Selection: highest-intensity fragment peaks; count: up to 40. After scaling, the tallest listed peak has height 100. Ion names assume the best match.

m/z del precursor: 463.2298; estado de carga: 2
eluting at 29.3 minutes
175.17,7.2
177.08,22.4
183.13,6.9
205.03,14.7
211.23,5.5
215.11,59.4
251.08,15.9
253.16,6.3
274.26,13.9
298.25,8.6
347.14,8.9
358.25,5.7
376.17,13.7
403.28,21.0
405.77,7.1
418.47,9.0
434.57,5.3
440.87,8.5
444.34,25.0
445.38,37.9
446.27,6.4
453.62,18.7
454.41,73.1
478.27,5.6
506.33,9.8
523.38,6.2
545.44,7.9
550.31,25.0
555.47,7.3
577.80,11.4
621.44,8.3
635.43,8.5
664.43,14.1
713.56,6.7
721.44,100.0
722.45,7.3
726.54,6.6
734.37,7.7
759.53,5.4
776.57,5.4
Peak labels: 175.17 (y1 +R), 274.26 (y2 +V), 403.28 (y3 +E), 550.31 (y4 +F), 664.43 (y5 +N), 721.44 (y6 +G), 205.03 (b2 +GF), 376.17 (b4 +GN), 523.38 (b5 +F), 358.25 (b4-H2O), 506.33 (b5-NH3), 734.37 (b7-NH3), 177.08 (a2), 454.41 (precursor-H2O²⁺), 722.45 (y6 13C)
Assignment: GFGNFEVR
How sure: 99%
Lower-ranked matches: none found
Monoisotopic mass: 924.4454 Da
Matched intensity: 53%
Protein: DNA-binding protein HU 1 (hbs, P08821)
Residues: 46-53
Protein's organism: Bacillus subtilis
Specificity: one end was not made by the enzyme

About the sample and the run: The sample derives from Bacillus subtilis subsp. subtilis str. 168. Conditions of this sample: strain: 168 trp+; material: cells (intracellular proteins); extract: Lys-C digest; method: LTQ Orbitrap Elite, CID. Precursors were fragmented using CID. Low-resolution MS/MS; allow 0.5 m/z on fragment masses.